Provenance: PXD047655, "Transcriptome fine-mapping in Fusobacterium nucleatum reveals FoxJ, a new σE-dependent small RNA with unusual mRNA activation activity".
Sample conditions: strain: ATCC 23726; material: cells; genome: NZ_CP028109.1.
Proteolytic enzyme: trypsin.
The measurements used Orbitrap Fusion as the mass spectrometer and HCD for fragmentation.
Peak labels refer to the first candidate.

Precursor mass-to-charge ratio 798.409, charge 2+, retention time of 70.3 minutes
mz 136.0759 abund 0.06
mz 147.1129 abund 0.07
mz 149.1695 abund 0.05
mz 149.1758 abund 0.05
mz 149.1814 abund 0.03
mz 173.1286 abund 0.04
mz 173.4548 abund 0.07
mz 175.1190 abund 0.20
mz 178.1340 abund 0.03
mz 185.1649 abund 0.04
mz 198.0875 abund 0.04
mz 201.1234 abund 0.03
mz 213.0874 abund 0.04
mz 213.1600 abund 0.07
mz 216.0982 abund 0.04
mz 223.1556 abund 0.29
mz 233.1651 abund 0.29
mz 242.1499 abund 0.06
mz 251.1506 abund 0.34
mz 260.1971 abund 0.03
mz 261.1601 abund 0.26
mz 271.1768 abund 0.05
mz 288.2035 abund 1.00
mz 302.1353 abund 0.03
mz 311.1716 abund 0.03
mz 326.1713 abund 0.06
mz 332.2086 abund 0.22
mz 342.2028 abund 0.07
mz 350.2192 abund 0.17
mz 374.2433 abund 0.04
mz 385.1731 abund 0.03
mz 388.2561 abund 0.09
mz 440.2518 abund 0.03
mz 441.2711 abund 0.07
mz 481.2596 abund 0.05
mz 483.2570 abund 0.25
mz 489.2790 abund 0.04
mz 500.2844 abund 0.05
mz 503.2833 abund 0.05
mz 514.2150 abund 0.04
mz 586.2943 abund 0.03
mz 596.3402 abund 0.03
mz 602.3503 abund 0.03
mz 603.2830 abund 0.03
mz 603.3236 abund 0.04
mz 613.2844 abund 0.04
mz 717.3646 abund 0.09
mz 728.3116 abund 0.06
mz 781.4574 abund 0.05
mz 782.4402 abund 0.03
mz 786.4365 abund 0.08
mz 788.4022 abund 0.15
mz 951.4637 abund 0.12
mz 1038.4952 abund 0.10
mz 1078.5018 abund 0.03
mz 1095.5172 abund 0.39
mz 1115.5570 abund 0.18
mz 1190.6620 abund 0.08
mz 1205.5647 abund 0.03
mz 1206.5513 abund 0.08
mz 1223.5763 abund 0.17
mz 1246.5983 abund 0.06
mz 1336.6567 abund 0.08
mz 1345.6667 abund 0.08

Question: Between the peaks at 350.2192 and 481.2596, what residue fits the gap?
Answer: It works out to 131.0404, which fits methionine (M) (residue mass 131.0405).

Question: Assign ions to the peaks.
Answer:
  147.1129 y1 +K
  260.1971 y2 +I
  388.2561 y4 +AG
  503.2833 y5 +D
  602.3503 y6 +V
  1115.5570 y11
  1246.5983 y12 +M
  1345.6667 y13 +V
  251.1506 b2 +HL
  350.2192 b3 +V
  481.2596 b4 +M
  332.2086 b3-H2O
  223.1556 a2
  242.1499 int. AGI
  385.1731 int. PTGE
  514.2150 int. PTGEE
  613.2844 int. PTGEEV

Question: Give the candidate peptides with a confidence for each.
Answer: HLVMPTGEEVDAGIK, 99%